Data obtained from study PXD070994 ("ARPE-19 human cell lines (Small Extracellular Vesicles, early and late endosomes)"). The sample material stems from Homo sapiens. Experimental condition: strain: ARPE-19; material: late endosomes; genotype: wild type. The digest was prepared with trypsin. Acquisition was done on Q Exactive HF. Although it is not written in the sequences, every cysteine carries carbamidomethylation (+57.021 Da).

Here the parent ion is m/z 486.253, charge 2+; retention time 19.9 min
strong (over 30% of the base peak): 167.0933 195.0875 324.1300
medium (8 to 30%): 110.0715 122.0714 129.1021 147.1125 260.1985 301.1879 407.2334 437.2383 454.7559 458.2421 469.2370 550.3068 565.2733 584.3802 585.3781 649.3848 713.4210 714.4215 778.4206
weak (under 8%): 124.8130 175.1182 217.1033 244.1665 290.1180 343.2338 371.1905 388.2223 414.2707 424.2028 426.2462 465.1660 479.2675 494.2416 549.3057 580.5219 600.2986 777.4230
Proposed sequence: GHEVAAM[+15.9949]LK - high, 99%
Mods: oxidation on M7
Elemental formula: C41H70N12O13S
Theoretical neutral mass: 970.4906 Da
Bonds covered: 7 of 8
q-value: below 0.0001
What each peak is: y1 = 147.1125 | y2 = 260.1985 | y3 = 407.2334 | y5 = 549.3057 | y7 = 777.4230 | b2 = 195.0875 | b3 = 324.1300 | b5 = 494.2416 | b6 = 565.2733 | y1-H2O = 129.1021 | y3-CH4SO = 343.2338 | y4-CH4SO = 414.2707 | y6-CH4SO = 584.3802 | y7-CH4SO = 713.4210 | a2 = 167.0933 | int. AAM[+15.9949] = 290.1180 | int. EVAA = 371.1905 | immonium H = 110.0715